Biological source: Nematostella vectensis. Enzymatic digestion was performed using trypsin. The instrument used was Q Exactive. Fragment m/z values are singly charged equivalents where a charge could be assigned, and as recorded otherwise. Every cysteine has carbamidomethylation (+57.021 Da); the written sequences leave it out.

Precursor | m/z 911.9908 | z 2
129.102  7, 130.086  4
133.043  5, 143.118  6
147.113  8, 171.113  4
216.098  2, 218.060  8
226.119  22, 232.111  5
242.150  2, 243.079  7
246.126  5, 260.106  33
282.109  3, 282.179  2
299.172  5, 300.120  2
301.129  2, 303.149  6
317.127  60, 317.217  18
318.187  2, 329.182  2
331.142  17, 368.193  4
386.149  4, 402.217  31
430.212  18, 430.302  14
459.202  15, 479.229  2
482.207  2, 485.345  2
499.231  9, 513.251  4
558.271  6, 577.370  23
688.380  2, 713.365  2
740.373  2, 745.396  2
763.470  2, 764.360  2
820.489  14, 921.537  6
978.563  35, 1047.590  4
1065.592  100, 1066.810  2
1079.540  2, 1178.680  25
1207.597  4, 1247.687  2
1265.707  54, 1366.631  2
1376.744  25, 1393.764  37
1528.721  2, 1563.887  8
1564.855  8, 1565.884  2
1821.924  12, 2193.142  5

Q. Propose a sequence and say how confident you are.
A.
#1 VCGIQSISGTGSVFLGLK	0.99

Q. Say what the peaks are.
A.
ion	m/z
y1-H2O	129.102
y1-NH3	130.086
immonium C(cam)	133.043
GI-CO internal	143.118
y1	147.113
GI internal	171.113
QS internal	216.098
CG internal	218.060
a2	232.111
IQ internal	242.150
b2	260.106
GIQ internal	299.172
b3	317.127
y3	317.217
IQS internal	329.182
CGI internal	331.142
a4	402.217
b4	430.212
y4	430.302
CGIQ internal	459.202
b5	558.271
y5	577.370
y14-H2O++	688.380
b7-H2O	740.373
y7	763.470
y8	820.489
y9	921.537
y10	978.563
y11-H2O	1047.590
y11	1065.592
y12	1178.680
y13-H2O	1247.687
y13	1265.707
y14-NH3	1376.744
y14	1393.764

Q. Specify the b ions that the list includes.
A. b2, b3, b4 and b5.

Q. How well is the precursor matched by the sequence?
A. Compared with the calculated m/z (911.9902), the error amounts to +0.6 ppm.